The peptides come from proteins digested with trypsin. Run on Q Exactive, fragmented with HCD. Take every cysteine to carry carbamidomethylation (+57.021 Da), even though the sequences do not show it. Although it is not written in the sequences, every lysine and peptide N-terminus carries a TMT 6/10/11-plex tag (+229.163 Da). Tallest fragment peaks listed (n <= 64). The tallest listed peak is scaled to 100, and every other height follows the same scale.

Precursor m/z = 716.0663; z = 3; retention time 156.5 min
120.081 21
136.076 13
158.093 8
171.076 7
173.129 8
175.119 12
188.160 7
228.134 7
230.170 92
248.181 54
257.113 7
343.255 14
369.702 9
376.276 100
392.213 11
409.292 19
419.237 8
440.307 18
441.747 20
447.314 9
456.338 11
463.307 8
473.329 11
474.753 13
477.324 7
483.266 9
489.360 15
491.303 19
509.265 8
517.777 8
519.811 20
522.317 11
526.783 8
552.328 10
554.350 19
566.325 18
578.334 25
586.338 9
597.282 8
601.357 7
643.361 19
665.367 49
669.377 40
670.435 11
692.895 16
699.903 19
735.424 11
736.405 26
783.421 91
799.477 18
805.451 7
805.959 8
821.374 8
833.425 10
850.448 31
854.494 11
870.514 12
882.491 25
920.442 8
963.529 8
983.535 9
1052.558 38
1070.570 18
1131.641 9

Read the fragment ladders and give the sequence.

The 3+ precursor ion, m/z 716.0663, has neutral mass 2145.177 Da.

Start at 19.018 (water plus a proton) and follow the y series from the C-terminus:
y1 376.276: +357.258 = K(+229.16)
y2 491.303: +115.027 = D
y3 578.334: +87.031 = S
y4 665.367: +87.033 = S
y5 736.405: +71.038 = A
y6 850.448: +114.043 = N
y7 963.529: +113.081 = L/I
From the end of the y ladder to the whole peptide (MH+): 1182.66 = a stretch of undetermined residues

b series, N-terminal end first, starting from the mass of a proton (1.007):
b2 440.307: +439.300 = a gap that fits L/I + P, after taking off the terminal +229.16 (order open)
b3 554.350: +114.043 = N
b4 669.377: +115.027 = D
b5 783.421: +114.044 = N
b6 882.491: +99.070 = V
b7 983.535: +101.044 = T
b8 1070.570: +87.035 = S

From b 1070.570, y 963.529 and the neutral mass: 113.09 = L/I

Combined: [439.300]NDNVTSLLNASSDK. These steps give only the mass of each gap. L is written for L/I.

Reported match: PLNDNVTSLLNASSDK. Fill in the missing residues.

439.300: [TMT6plex]-PL, 439.300 by calculation
Calculated mass 2145.168 Da; observed 2145.177 Da.

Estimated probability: 98%
Ion assignments:
228.134	internal-LN
230.170	cleaved tag
376.276	y1
440.307	b2
491.303	y2
554.350	b3
578.334	y3
665.367	y4
669.377	b4
736.405	y5
783.421	b5
833.425	y6-NH3
850.448	y6
854.494	a6
882.491	b6
963.529	y7
983.535	b7
1052.558	b8-H2O
1070.570	b8